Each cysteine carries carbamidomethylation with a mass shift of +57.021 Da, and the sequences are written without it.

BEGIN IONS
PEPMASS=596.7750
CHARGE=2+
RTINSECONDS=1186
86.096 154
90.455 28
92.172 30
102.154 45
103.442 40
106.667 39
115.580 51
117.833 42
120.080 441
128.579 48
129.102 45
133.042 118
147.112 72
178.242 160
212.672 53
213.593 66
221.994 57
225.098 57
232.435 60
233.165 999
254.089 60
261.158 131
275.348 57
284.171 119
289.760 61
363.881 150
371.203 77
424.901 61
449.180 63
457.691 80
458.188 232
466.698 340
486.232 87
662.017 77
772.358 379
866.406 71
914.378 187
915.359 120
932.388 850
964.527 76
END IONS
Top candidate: FICGTQDSHK
ID confidence: 99%
Formula: C50H77N15O17S
Monoisotopic mass: 1191.5343 Da
Matched intensity: 76%
Cleavages seen: 6 of 9
Species: Prevotella intermedia
Neutral mass: 1191.535 Da
Residues the ladder does not order: F1-I2, G4-Q6
Peak annotations: a2 at 233.165 | y8 at 932.388 | imm(F) at 120.080 | y7 at 772.358 | y8++ at 466.698 | y8-NH3++ at 458.188 | y8-H2O at 914.378 | imm(L/I) at 86.096 | b2 at 261.158 | y8-NH3 at 915.359 | y2 at 284.171 | imm(C(cam)) at 133.042 | y4 at 486.232 | y8-H2O++ at 457.691 | y3 at 371.203 | y1 at 147.112 | int(SH) at 225.098 | y1-H2O at 129.102

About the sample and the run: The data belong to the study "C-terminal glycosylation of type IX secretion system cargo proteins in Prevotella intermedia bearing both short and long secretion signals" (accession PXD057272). Sample species: Prevotella intermedia ATCC 25611 = DSM 20706. The sample: strain: ATCC 25611; medium: brain-heart infusion and tryptic soy broth with hemin, vitamin K and cysteine; time: 24 h growth. Enzyme: trypsin. Measured on Orbitrap Fusion Lumos.